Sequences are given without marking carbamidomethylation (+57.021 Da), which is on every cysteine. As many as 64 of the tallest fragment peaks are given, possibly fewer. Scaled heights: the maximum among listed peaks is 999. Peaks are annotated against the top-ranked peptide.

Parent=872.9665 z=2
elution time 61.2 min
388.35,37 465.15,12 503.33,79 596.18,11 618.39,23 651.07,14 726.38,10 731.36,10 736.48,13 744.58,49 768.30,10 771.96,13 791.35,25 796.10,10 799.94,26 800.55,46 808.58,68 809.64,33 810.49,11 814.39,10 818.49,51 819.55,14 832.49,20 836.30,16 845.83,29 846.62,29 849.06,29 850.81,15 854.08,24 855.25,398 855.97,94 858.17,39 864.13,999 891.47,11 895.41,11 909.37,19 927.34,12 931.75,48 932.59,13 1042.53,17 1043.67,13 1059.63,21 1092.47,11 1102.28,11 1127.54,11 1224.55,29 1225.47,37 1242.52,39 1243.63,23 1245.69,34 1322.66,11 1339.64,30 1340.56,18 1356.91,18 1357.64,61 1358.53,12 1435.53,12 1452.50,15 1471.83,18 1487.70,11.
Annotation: 388.35 y3 +LKK | 503.33 y4 +D | 618.39 y5 +D | 818.49 y7 +SL | 1059.63 y9 +QL | 1245.69 y10 +W | 744.58 y12^2 +NQ | 808.58 y13^2 +K | 1242.52 b10 | 1357.64 b11 +D | 800.55 y7-18 | 1224.55 b10-18 | 1225.47 b10-17 | 1339.64 b11-18 | 864.13 precursor-18^2 | 819.55 y7 isotope | 1243.63 b10 isotope | 1358.53 b11 isotope
Suggested sequence: EKNQWQLSLDDLKK 0.99
Calculated mass: 1743.9155 Da
Bond coverage: 8 of 13
Protein: 2',3'-cyclic-nucleotide 3'-phosphodiesterase (Cnp, P13233)
Precursor neutral mass: 1743.918 Da

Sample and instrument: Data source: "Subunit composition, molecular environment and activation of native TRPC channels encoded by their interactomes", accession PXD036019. The study's record names Mus musculus and Rattus norvegicus. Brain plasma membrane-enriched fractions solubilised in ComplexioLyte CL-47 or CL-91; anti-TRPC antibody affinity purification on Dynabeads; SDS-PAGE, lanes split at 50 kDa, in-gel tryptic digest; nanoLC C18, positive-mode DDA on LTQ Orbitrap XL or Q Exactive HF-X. Sample details: material: brain plasma membrane-enriched fraction; extract: solubilised in ComplexioLyte CL-91. Proteins were proteolysed with trypsin. Expect fragment mass errors of up to 0.5 m/z.